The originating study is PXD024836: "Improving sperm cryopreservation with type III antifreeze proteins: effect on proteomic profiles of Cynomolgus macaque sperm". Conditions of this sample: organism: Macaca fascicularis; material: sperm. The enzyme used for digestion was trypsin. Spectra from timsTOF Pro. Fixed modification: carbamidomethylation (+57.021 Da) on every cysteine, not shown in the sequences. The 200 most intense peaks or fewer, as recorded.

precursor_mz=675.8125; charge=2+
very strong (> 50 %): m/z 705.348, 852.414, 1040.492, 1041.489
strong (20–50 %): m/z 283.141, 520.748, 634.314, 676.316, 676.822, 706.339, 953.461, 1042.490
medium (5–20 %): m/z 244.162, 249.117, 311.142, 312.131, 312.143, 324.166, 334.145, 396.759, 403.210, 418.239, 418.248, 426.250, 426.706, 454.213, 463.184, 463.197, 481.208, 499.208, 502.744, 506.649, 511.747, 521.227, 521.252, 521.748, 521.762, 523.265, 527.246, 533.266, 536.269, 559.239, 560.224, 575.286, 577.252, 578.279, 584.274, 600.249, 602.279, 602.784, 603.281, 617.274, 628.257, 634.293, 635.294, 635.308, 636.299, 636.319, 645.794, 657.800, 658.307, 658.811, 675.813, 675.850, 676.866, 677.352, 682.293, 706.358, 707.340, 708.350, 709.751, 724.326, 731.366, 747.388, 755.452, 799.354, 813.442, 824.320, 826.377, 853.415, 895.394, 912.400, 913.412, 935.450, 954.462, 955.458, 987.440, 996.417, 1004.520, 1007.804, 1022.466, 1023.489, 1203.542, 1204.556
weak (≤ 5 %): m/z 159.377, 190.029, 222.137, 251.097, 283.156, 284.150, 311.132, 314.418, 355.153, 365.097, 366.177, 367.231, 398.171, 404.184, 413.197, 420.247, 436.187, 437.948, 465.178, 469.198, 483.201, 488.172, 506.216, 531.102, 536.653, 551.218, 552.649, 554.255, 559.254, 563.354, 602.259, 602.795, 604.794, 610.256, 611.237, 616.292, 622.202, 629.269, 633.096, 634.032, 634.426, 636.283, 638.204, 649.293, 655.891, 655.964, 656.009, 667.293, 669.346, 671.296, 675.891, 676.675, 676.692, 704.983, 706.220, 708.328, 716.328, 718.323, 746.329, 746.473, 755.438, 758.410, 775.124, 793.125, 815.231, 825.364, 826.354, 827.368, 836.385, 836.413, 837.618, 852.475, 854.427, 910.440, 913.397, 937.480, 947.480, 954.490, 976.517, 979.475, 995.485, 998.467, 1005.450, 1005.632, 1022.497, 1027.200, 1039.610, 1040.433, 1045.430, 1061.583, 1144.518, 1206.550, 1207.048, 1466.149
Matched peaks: a2 = 283.141; b2 = 311.142; b3 = 398.171; y3 = 418.239; y7++ = 426.706; b4-H2O = 481.208; b4 = 499.208; y9-H2O++ = 511.747; y9++ = 520.748; y9++ isotope = 521.252; y4 = 533.266; y10++ = 602.279; y5-H2O = 616.292; y5-NH3 = 617.274; y5 = 634.314; prec-NH3++ = 667.293; prec++ = 675.813; y6 = 705.348; y6 isotope = 706.358; y7 = 852.414; y7 isotope = 853.415; y8-H2O = 935.450; y8 = 953.461; y8 isotope = 954.462; y8 2nd isotope = 955.458; y9-H2O = 1022.497; y9-NH3 = 1023.489; y9 = 1040.492; y9 isotope = 1041.489; y9 2nd isotope = 1042.490; y10 = 1203.542; y10 isotope = 1204.556
Interpretation: FYSTFATDDRK
Reliability: confident
PTMs: none; Explained intensity: 45%; Residues whose order the peaks leave open: D9-K11